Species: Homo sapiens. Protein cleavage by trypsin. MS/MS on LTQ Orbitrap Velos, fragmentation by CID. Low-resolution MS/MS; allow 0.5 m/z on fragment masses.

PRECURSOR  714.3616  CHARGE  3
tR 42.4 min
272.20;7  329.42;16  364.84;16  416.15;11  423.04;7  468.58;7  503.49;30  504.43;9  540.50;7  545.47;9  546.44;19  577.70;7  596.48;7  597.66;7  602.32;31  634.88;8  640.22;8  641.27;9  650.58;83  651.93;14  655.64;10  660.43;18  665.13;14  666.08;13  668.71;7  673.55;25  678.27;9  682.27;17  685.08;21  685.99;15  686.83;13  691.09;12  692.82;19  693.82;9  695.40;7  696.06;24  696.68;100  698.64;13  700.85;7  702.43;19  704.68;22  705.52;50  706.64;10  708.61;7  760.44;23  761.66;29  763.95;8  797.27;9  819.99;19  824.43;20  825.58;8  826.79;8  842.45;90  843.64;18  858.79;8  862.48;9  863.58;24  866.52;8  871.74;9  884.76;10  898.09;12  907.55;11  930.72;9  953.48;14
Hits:
1) SGPSAGSAAGVPGGTGGLSAVSSGPR, very likely
Modifications: none | Share of listed intensity explained: 44% | Bonds covered: 11 of 25 | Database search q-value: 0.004 | Protein: Proline-, glutamic acid- and leucine-rich protein 1 (PELP1, Q8IZL8) | Position in protein: 7-32 | Species: Homo sapiens | Peptide ends: one end was not made by the enzyme | Order not fixed by the main ion series: S1-A5, G6-A8, A9-V11, P12-G16, S23-G24, P25-R26
Fragment annotation:
y2: 272.20
y3 or b4: 329.42
y4: 416.15
y5: 503.49
y5 M+1: 504.43
y6: 602.32
b17++: 634.88
y15++: 650.58
y7: 673.55
p-H2O+++: 708.61
y8: 760.44
b20-H2O++: 761.66
y18++: 763.95
b21++: 819.99
b11-H2O: 824.43
b11-H2O M+1: 825.58
b11: 842.45
b11 M+1: 843.64
b22++: 863.58
y21++: 871.74
b23-H2O++ or y22-H2O++: 898.09
y10: 930.72